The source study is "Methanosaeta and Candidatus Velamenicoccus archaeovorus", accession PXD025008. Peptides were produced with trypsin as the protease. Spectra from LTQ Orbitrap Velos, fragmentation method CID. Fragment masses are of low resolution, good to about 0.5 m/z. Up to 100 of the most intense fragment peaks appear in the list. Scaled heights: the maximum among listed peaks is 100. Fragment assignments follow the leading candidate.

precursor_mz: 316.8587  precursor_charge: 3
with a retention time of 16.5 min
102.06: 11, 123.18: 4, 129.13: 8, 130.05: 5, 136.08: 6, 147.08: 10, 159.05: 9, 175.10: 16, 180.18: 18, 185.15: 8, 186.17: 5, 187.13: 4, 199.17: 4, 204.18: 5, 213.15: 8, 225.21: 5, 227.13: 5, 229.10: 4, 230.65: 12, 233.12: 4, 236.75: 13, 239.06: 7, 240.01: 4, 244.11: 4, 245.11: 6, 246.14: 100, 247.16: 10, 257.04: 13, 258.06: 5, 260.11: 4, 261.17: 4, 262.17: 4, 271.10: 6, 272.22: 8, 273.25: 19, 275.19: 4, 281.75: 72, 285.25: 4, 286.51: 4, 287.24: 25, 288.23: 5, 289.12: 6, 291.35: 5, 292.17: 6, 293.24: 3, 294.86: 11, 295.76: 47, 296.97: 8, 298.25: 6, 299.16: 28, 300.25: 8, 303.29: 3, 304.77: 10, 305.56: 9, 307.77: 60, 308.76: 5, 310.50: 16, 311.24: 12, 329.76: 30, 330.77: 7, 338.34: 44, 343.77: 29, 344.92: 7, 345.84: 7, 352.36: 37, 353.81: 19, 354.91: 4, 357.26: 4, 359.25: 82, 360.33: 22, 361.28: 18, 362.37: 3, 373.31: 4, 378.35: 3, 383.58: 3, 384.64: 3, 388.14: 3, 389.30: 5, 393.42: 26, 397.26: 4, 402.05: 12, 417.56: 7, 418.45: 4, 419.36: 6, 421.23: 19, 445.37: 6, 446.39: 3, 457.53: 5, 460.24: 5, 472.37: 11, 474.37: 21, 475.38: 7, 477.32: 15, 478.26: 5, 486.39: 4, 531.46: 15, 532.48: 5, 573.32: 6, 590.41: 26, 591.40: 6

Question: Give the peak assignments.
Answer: y2 246.14 | y3 359.25 | b5^2 295.76 | b6^2 352.36 | b5 590.41 | y7^2 393.42 | y3 13C 360.33 | y3^2 180.18 | y1 175.10 | b4 477.32 | y4^2 236.75 | y4 472.37 | b5 13C 591.40 | b2 292.17 | b4 13C 478.26

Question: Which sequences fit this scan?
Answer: YKGQLLAR
Confidence: secure, 99%
Runners-up: none found

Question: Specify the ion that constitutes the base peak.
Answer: Ion: y2. m/z: 246.14. Corresponds to the last 2 residues (AR), charge 1+.

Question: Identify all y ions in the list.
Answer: y1, y2, y3, y4 and y7.

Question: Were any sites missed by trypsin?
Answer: 1, located after K2.